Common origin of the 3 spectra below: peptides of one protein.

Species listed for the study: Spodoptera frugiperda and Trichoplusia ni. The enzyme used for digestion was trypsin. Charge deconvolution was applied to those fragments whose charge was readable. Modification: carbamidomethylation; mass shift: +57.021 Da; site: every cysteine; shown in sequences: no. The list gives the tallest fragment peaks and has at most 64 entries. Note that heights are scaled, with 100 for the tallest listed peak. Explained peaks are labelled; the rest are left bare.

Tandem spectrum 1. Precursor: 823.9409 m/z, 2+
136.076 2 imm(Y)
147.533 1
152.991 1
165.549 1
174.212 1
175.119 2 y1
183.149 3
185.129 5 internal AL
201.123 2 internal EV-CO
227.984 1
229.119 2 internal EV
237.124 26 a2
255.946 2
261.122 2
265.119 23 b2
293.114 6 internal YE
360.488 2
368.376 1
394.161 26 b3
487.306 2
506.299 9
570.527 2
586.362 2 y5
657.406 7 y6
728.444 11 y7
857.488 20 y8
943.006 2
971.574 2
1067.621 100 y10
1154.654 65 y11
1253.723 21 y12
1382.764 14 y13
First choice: TYEVSPIEAAVQALR
Chance of being right: 99%

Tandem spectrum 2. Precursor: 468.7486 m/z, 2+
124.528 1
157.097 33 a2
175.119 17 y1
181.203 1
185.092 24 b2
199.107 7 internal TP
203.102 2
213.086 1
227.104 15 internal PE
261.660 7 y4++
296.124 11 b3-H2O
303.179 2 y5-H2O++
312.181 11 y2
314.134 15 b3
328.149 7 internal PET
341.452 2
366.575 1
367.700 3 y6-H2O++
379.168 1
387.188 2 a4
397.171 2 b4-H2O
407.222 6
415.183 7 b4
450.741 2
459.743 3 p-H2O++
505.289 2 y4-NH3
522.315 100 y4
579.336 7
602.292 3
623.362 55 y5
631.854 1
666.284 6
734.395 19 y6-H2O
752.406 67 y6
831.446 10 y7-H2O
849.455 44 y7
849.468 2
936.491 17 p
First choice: SPETPLHR
Chance of being right: 99%

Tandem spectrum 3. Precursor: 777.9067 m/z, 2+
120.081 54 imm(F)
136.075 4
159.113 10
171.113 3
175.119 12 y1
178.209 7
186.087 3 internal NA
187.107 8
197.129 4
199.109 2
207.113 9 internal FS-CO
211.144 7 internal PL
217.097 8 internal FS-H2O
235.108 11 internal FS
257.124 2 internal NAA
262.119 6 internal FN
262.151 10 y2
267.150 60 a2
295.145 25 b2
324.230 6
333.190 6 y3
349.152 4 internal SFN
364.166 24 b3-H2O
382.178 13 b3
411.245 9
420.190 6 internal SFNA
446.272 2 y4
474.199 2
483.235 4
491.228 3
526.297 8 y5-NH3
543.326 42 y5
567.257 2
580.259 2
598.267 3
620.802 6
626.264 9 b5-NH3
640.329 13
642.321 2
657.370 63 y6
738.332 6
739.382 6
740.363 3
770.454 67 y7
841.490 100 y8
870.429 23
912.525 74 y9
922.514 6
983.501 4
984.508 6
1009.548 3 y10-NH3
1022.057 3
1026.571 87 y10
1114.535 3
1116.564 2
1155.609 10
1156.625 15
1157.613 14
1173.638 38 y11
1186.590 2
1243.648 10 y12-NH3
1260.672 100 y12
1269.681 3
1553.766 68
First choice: FFSFNAAINPLASR
Chance of being right: 99%

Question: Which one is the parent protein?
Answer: Dedicator of cytokinesis protein 1 isoform X1 (LOC113495489, A0A7E5VP45, Trichoplusia ni).